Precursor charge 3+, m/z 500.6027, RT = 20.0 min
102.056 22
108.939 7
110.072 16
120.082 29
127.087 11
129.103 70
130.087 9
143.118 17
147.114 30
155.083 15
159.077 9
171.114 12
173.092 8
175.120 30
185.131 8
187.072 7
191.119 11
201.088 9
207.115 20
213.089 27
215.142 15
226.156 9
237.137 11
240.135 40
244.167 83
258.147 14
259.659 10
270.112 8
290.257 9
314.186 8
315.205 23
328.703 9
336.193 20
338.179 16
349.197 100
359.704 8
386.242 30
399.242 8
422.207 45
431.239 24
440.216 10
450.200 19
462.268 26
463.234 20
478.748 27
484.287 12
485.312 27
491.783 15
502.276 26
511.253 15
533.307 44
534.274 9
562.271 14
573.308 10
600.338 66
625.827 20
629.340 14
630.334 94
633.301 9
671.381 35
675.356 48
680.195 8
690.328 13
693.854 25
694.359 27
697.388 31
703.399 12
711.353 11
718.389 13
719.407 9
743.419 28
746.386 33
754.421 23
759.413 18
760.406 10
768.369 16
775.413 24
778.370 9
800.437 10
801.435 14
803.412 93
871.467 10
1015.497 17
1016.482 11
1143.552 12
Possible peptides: {"LERFEAGPDVAAPK": "99%"}
Molecular formula: C67H106N18O21; Monoisotopic mass: 1498.7780 Da; Precursor error: +5.5 ppm; Stretches of unproven order: F4-E5
Fragment annotation: immonium E 102.056; immonium F 120.082; y1-H2O 129.103; y1-NH3 130.087; y1 147.114; b3-H2O(2+) 191.119; a2 215.142; y2-H2O 226.156; internal-AAP 240.135; y2 244.167; internal-GPD 270.112; y3 315.205; b5(2+) 338.179; y7(2+) 349.197; y4 386.242; b3 399.242; y5 485.312; y6 600.338; y12(2+) 629.340; b5 675.356; y13(2+) 693.854; y13(2+) M+1 694.359; y7 697.388; a6 718.389; b6 746.386; y8 754.421; a7 775.413; b7 803.412; b9 1015.497

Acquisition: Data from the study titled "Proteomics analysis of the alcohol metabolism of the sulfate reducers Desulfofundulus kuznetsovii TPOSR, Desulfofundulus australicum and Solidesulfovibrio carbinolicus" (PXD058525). Sample conditions: material: cells; genotype: wild type; treatment: electron donor: methanol; dose: 20 mM; medium: sulfate basal medium with cobalt and vitamin B12; time: mid-exponential phase. The protein sample was treated with trypsin for digestion. The spectra come from Orbitrap Exploris 480, and fragmentation was by HCD.